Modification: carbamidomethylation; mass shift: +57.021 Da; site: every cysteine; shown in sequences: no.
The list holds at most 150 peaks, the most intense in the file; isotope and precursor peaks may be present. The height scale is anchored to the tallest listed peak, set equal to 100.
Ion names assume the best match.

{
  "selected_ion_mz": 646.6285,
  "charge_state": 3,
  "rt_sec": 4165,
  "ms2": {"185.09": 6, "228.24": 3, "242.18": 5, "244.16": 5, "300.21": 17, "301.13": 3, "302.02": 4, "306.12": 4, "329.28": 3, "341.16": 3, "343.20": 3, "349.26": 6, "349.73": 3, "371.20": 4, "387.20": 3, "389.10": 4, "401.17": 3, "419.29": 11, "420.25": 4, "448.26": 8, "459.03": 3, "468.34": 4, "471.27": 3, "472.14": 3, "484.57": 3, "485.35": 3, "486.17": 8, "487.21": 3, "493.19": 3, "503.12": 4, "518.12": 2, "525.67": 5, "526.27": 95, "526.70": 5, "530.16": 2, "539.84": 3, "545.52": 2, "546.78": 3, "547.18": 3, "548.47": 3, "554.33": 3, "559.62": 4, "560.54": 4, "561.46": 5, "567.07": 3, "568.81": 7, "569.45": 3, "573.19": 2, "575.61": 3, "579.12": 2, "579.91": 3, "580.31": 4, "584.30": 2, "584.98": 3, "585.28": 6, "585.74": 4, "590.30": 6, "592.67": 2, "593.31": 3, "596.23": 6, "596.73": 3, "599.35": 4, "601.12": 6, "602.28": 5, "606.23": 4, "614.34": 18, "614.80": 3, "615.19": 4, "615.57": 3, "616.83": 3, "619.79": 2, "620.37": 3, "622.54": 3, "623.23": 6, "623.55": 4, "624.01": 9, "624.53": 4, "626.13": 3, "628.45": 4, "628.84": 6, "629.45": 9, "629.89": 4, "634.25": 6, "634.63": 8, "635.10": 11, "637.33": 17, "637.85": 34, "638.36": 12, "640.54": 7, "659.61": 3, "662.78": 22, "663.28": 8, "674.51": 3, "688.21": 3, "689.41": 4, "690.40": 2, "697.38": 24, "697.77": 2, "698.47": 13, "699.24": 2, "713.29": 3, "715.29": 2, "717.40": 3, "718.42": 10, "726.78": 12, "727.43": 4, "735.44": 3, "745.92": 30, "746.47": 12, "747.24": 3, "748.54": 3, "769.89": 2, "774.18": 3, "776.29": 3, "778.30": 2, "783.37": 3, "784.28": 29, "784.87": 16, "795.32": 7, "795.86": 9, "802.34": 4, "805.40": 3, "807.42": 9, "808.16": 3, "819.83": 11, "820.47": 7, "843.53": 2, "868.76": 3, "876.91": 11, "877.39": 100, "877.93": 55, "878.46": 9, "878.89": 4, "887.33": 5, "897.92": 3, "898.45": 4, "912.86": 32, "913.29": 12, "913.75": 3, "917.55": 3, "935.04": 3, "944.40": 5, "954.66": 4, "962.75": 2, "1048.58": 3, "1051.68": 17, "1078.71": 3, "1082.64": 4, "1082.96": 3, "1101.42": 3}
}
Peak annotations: 387.20 y3 +VLR; 634.63 y10²⁺; 662.78 y11²⁺ +G; 726.78 y12²⁺ +Q; 819.83 y14²⁺ +AD; 877.39 y15²⁺ +D; 912.86 y16²⁺ +A; 185.09 b2 +LA; 300.21 b3 +D; 371.20 b4 +A; 486.17 b5 +D; 614.34 b6 +Q; 802.34 b8 +GM; 637.85 b12²⁺; 487.21 b5 M+1
Top hit: LADADQGMGYDHNYVLR
ID confidence: 0.99
Lower-ranked matches: n/a
Modified residues: none; Chemical formula: C83H124N24O28S; Theoretical neutral mass: 1936.8738 Da; Precursor mass error: -5.2 ppm; Intensity explained: 25%; Observed mass: 1936.864 Da; Order not fixed by the main ion series: G9-H12, N13-Y14, V15-R17

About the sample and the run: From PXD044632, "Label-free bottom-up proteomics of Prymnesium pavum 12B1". The sample was taken from Prymnesium parvum. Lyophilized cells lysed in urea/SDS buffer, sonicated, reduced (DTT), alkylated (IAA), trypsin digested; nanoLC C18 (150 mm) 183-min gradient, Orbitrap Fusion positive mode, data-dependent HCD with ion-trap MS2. Recorded for this sample: strain: 12B1; material: lyophilized cell pellet; extract: tryptic peptides (urea/SDS lysate). Digestion: trypsin. MS instrument: Orbitrap Fusion | fragmentation: CID. MS2 resolution: low (0.5 m/z tolerance).